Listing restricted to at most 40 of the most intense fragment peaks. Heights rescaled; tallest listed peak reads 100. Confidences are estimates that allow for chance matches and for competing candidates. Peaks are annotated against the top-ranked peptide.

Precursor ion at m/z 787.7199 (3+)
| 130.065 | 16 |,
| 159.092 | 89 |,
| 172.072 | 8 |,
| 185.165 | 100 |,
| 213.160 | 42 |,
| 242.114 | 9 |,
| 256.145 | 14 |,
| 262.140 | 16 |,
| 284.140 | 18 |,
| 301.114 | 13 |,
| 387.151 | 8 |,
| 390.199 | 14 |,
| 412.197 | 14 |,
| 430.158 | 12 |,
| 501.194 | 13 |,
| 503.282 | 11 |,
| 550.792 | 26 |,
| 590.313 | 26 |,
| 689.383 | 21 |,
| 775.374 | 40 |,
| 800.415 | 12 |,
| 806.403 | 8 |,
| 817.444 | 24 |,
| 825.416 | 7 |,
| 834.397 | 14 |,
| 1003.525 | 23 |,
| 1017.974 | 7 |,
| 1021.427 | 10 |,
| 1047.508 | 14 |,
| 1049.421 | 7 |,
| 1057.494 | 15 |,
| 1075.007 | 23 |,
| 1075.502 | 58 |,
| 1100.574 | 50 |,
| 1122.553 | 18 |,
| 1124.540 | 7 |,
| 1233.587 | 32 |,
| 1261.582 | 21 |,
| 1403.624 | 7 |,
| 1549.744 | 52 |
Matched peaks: 262.140 y2 +DK; 390.199 y3 +Q; 503.282 y4 +L; 590.313 y5 +S; 689.383 y6 +V; 817.444 y7 +Q; 1003.525 y8 +W; 1100.574 y9 +P; 550.792 y9²⁺; 1017.974 y18²⁺; 1075.007 y19²⁺ +N; 1124.540 y20²⁺ +V; 213.160 b2 +IV; 834.397 b8; 1075.502 b11 +PGS; 1261.582 b12 +W; 800.415 y7-NH3; 1057.494 b11-H2O; 185.165 a2; 806.403 a8; 1047.508 a11; 1233.587 a12; 172.072 int NG; 242.114 int PGS; 256.145 int WP-CO; 284.140 int WP; 301.114 int NGE; 412.197 int PWQ; 159.092 imm W
Rank 1: IVNGEEAVPGSWPWQVSLQDK and a sodium ion in place of a proton (+21.982 Da), position not fixed by the fragments
Match probability: 0.90
Not ruled out: none

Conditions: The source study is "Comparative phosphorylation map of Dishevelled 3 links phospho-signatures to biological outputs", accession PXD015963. The specimen is from Homo sapiens. The digestion used trypsin. The instrument was LTQ Orbitrap Elite, and the fragmentation method was HCD.